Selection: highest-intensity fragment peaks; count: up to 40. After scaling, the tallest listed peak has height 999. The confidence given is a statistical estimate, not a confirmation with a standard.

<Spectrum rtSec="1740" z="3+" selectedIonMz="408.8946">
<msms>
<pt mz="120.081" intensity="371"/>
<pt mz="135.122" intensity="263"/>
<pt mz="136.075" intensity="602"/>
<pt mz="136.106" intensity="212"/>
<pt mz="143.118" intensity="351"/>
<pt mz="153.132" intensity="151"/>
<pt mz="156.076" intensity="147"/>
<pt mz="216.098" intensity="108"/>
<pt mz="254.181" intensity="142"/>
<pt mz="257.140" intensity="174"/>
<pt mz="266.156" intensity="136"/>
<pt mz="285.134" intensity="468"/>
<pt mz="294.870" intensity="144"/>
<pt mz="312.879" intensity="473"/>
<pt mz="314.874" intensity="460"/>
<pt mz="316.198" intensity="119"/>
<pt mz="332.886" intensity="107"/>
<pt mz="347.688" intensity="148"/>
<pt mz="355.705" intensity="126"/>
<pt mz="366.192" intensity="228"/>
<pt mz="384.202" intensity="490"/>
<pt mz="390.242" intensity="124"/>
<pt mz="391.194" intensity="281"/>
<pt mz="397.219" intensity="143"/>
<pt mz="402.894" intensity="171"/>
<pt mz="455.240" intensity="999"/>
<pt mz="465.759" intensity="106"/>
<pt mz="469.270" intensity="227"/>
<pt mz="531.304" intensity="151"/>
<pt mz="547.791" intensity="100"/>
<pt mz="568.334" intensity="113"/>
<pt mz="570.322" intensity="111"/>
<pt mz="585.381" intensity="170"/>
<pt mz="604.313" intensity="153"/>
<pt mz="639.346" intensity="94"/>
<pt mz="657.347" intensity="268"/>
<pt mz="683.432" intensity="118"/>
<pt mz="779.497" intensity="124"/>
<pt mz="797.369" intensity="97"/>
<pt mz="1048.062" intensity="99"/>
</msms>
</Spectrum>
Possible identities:
- HFVALSTNTTK[Label:13C(6)] - 0.99
PTMs: a heavy SILAC label on K11 | Elemental formula: C48[13C]6H87N15O17 | Calculated monoisotopic mass: 1223.6606 Da | Precursor error: +1.1 ppm | Matched intensity: 49% | Cleavages seen: 8 of 10 | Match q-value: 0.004 | Taxon: Homo sapiens | Order not fixed by the main ion series: H1-F2, N8-T9
Peak annotations: y1 = 153.13, y2 = 254.18, y4 = 469.27, y5 = 570.32, y6 = 657.35, b2 = 285.13, b3 = 384.20, b4 = 455.24, y1-H2O = 135.12, y1-NH3 = 136.11, y6-H2O = 639.35, b3-H2O = 366.19, a2 = 257.14, parent-H2O+++ = 402.89, internal-TN = 216.10, immonium F = 120.08

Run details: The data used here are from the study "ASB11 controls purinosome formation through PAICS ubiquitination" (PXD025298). The biological source of the sample is Homo sapiens. SILAC-labelled (Arg10/Lys6 vs light) human kidney cells treated with 1 mM MG132 for 16 h; urea lysis, Lys-C/trypsin digestion, anti-K-ε-GG ubiquitin remnant enrichment, nanoLC-MS/MS on Orbitrap Elite. Conditions of this sample: material: kidney cells; treatment: proteasome inhibitor MG132; dose: 1 mM; time: 16 hours; medium: SILAC DMEM with 10% dialyzed fetal bovine serum; extract: K-ε-GG ubiquitin remnant peptide enrichment; method: SILAC (heavy Arg10/Lys6 vs light), Orbitrap Elite; silac mix: ASB11 overexpression (heavy) vs empty vector (light). enzyme=trypsin. Fragmented by HCD.